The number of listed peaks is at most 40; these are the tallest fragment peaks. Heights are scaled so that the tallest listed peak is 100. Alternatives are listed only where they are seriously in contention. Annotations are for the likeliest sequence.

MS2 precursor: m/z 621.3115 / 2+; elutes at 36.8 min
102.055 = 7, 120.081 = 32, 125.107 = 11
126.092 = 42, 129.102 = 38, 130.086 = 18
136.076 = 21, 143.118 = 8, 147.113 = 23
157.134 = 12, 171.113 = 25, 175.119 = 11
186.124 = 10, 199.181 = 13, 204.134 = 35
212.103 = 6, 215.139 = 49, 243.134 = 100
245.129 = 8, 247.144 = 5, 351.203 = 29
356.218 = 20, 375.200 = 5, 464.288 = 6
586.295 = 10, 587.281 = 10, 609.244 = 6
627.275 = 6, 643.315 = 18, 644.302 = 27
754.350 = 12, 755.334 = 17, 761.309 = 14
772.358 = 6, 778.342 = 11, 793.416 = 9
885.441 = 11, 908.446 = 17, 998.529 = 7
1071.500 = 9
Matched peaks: 129.102 y1-H2O, 204.134 y2, 120.081 imm F, 351.203 y3, 171.113 b1, 147.113 y1, 136.076 imm Y, 130.086 y1-NH3, 908.446 y9, 761.309 b7-NH3, 778.342 b7, 186.124 y2-H2O, 793.416 y8, 1071.500 y10, 143.118 a1, 464.288 y4, 375.200 int. NIF
Proposed peptide: (ac)-KYDGTGNIFGK
Probability: 90%
Next best: none in contention
Precursor error: -0.3 ppm | Cleavages seen: 7 of 10 | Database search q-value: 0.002 | Protein: Uncharacterized protein (PTTT1_LOCUS38494, A0A8J9X6N9) | Protein positions: 109-119 | Observed mass: 1240.608 Da | Residues whose order the peaks leave open: G4-N7

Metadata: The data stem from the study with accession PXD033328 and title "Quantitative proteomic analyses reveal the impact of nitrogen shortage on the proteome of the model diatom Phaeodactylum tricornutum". In terms of species, the sample is from Phaeodactylum tricornutum. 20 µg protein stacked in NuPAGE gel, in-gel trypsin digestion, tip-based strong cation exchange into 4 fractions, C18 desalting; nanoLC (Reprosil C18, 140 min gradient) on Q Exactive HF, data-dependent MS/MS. The sample: strain: Pt1 CCMP2561; material: cells; time: 7 days. The digesting enzyme was trypsin. Run on Q Exactive HF, fragmented with HCD.